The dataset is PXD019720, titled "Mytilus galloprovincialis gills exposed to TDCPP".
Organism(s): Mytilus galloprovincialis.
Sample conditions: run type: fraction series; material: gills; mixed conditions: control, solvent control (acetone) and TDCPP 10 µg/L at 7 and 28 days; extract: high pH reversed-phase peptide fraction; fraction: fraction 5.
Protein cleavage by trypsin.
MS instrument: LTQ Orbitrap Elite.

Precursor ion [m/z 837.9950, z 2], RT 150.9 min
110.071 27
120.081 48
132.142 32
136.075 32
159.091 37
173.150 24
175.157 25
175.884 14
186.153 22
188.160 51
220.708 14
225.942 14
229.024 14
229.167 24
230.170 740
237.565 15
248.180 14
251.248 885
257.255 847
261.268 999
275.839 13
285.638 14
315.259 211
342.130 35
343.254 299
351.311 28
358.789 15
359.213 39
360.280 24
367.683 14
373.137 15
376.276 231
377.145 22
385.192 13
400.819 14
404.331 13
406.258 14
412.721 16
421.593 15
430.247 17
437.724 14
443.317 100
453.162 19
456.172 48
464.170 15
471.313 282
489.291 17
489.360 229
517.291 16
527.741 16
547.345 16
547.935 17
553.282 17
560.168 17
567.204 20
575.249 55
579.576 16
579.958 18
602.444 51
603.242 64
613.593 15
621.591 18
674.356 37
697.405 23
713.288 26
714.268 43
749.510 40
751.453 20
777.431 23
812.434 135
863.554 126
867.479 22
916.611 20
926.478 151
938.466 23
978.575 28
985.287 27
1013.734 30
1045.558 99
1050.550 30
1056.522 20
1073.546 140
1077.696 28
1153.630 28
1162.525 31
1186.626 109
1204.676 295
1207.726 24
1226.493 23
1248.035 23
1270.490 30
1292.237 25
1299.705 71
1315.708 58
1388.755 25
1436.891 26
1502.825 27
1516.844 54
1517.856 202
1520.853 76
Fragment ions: y1 +K[TMT6plex] at 376.276, y2 +L at 489.360, y3 +I at 602.444, y4 +F at 749.510, y5 +N at 863.554, y6 +D at 978.575, y8 +PE at 1204.676, b1 +[TMT6plex]-L at 343.254, b2 +Q at 471.313, b4 +PE at 697.405, b5 +D at 812.434, b6 +N at 926.478, b7 +F at 1073.546, b8 +I at 1186.626, b9 +L at 1299.705, y9-NH3 at 1315.708, b7-NH3 at 1056.522, a1 at 315.259, a2 at 443.317, int. PED at 342.130, int. DNF at 377.145, int. PEDN at 456.172, int. PEDNF at 603.242, Imm-F at 120.081, intact tag at 230.170
Interpretation: [TMT6plex]-LQPEDNFILK[TMT6plex]
Confidence: near certain
Also possible: none close
Formula: C72[13C]8H129N15[15N]2O21; Matched intensity: 43%; Protein: Dynein heavy chain, axonemal (MGAL_10B018576, A0A8B6FGA8); Protein positions: 2065-2074; Organism: Mytilus galloprovincialis